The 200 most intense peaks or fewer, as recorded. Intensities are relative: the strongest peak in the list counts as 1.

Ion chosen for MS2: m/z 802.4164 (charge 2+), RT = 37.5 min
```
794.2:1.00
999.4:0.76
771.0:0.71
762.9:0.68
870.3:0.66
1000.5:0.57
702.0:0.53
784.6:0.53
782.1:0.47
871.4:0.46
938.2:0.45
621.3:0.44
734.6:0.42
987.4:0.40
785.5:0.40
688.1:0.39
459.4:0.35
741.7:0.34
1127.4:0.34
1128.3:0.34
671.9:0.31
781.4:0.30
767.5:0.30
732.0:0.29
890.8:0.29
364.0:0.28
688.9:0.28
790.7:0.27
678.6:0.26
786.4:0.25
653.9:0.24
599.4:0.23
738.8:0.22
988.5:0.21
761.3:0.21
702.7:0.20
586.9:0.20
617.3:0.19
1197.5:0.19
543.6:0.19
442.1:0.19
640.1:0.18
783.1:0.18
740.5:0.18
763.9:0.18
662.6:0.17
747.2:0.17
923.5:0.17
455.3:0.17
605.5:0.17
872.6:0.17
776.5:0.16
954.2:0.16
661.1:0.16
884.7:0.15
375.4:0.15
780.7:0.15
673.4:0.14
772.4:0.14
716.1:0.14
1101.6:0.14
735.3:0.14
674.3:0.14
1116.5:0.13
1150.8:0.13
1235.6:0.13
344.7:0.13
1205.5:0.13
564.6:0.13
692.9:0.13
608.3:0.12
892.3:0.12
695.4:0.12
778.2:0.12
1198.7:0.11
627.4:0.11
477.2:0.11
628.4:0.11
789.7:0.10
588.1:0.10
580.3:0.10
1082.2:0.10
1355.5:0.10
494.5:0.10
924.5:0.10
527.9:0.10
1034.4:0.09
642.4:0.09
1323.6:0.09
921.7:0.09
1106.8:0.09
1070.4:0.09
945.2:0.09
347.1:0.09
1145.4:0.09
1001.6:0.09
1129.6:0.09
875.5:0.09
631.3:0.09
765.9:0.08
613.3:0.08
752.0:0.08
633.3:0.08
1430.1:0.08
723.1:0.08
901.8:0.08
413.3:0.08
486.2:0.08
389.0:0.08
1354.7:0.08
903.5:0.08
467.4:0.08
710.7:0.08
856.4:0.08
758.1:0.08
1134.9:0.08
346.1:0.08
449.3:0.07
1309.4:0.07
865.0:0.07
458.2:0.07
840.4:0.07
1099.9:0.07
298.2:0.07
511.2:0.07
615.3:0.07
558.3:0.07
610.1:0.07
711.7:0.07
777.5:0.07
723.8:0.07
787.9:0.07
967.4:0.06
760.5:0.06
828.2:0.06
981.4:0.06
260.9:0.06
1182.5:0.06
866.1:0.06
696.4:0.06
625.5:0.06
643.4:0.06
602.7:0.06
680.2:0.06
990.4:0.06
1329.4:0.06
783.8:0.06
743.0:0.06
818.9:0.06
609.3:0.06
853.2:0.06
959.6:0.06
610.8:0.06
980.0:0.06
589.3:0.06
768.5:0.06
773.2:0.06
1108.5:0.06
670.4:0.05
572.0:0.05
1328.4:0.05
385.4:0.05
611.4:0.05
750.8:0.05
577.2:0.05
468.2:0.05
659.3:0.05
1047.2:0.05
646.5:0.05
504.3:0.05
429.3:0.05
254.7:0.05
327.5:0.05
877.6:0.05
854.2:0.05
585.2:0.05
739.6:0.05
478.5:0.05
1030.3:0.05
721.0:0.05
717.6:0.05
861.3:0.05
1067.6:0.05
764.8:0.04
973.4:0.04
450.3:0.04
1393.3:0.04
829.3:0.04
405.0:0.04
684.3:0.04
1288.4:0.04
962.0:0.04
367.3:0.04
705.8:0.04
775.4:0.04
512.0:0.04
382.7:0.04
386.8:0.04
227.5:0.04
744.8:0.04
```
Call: FTDIKEAPGGEGLNR
Match confidence: confident
Error: +11.3 ppm
Bonds covered: 7 of 14
Precursor neutral mass: 1602.818 Da
Annotated peaks:
b3-H2O 346.1
b3 364.0
y4-NH3 442.1
y4 459.4
b4 477.2
a5 577.2
y12++ 621.3
y7-H2O 684.3
y7 702.0
b6-H2O 716.1
precursor-NH3++ 794.2
y9 870.3
y9 M+1 871.4
y10-H2O 981.4
y10 999.4
y10 M+1 1000.5
y11 1127.4
b11 1145.4
y13 1355.5

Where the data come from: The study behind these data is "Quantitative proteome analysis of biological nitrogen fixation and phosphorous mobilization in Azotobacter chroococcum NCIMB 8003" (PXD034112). Recorded for this sample: organism: Azotobacter chroococcum; strain: NCIMB 8003; material: cells. For digestion, trypsin was used. MS2 spectra: CID, acquired on Orbitrap Fusion. MS2 resolution: low (0.5 m/z tolerance).